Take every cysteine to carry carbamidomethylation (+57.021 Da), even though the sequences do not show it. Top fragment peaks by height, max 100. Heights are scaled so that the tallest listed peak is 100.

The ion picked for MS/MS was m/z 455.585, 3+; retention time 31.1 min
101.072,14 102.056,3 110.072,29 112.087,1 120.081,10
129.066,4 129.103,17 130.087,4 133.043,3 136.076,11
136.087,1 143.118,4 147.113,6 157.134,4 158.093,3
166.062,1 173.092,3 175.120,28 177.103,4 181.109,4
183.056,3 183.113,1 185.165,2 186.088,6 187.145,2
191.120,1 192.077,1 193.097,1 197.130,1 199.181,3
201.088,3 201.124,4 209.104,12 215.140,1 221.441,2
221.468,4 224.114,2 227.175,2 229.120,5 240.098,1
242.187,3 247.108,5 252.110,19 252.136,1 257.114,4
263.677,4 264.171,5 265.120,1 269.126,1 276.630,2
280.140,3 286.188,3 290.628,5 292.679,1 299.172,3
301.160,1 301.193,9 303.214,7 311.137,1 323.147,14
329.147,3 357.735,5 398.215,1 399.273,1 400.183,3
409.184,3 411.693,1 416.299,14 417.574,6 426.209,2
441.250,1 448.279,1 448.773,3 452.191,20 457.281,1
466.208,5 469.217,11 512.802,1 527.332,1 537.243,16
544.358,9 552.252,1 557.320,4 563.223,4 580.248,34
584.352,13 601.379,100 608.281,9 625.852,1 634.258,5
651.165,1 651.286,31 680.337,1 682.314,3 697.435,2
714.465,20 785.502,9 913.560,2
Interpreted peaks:
- 175.120: y1+
- 303.214: y2+
- 416.299: y3+
- 544.358: y4+
- 601.379: y5+
- 301.193: y5++
- 714.465: y6+
- 357.735: y6++
- 785.502: y7+
- 913.560: y8+
- 457.281: y8++
- 557.320: y10++
- 625.852: y11++
- 417.574: y11+++
- 252.110: b2+
- 323.147: b3+
- 452.191: b4+
- 580.248: b5+
- 290.628: b5++
- 651.286: b6+
- 158.093: y1-NH3+
- 286.188: y2-NH3+
- 399.273: y3-NH3+
- 527.332: y4-NH3+
- 264.171: y4-NH3++
- 584.352: y5-NH3+
- 292.679: y5-NH3++
- 697.435: y6-NH3+
- 448.773: y8-NH3++
- 512.802: y9-H2O++
- 563.223: b5-NH3+
- 634.258: b6-NH3+
- 224.114: a2+
- 552.252: a5+
- 173.092: int AE-CO
- 181.109: int HA-CO
- 186.088: int GQ
- 201.088: int AE
- 209.104: int HA
- 242.187: int LK
- 299.172: int IGQ
- 311.137: int AEQ-H2O
- 329.147: int AEQ
- 400.183: int AEQA
- 466.208: int HAEQ
- 101.072: Imm-Q
- 102.056: Imm-E
- 110.072: Imm-H
- 112.087: Imm-R-NH3
Best match: (+43.01)-AHAEQAIGQLKR (confidence 0.99)
Molecular formula: C57H97N21O18 | Cleavages seen: 11 of 11 | Protein's organism: Homo sapiens | Order taken from the database: none

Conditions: The sample was obtained from Homo sapiens. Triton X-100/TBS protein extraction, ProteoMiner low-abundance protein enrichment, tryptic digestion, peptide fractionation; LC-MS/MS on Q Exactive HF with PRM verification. Conditions of this sample: material: liver tissue; method: LC-MS/MS, Q Exactive HF. Digestion was done with trypsin. Fragmentation technique: HCD.